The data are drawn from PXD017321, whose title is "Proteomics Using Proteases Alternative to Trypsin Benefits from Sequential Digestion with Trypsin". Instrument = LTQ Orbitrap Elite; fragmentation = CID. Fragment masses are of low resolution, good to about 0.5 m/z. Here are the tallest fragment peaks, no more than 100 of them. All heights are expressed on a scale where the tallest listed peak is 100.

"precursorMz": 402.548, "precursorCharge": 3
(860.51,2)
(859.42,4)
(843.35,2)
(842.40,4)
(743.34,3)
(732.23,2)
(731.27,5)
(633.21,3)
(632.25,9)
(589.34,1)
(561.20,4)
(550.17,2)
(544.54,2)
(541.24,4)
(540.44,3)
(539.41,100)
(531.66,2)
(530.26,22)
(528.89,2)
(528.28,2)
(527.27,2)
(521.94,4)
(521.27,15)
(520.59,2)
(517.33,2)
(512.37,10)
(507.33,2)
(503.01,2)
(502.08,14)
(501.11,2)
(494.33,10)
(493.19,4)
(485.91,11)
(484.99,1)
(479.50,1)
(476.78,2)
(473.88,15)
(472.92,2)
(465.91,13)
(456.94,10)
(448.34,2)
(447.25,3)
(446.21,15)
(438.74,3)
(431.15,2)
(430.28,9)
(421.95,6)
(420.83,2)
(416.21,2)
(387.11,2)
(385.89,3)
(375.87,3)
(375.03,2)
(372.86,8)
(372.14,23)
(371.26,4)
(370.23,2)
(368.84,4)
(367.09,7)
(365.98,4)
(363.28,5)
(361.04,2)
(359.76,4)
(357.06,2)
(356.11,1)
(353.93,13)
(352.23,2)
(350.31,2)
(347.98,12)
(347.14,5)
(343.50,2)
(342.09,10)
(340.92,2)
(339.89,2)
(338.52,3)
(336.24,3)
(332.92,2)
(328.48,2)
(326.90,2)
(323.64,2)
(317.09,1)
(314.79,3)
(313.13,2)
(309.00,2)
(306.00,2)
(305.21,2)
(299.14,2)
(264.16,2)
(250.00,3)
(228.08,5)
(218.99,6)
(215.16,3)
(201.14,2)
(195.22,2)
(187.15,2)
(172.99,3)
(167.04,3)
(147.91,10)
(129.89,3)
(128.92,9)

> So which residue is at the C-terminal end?
The residue is glutamate (E).

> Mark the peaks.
[(147.91, "y1"), (218.99, "y2"), (347.14, "y3"), (446.21, "y4"), (561.20, "y5"), (473.88, "y8++"), (539.41, "y9++"), (859.42, "b7"), (430.28, "b7++"), (494.33, "b8++"), (372.14, "b6-NH3++ or b6-H2O++"), (521.27, "b9-NH3++ or b9-H2O++"), (530.26, "b9++ or y9-H2O++"), (447.25, "y4 isotope"), (860.51, "b7 isotope")]

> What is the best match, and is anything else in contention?
  KMRQTDVKAE (99%)

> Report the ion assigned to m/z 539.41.
That's y9++ at m/z 539.41, in other words the last 9 residues (MRQTDVKAE), charge 2+.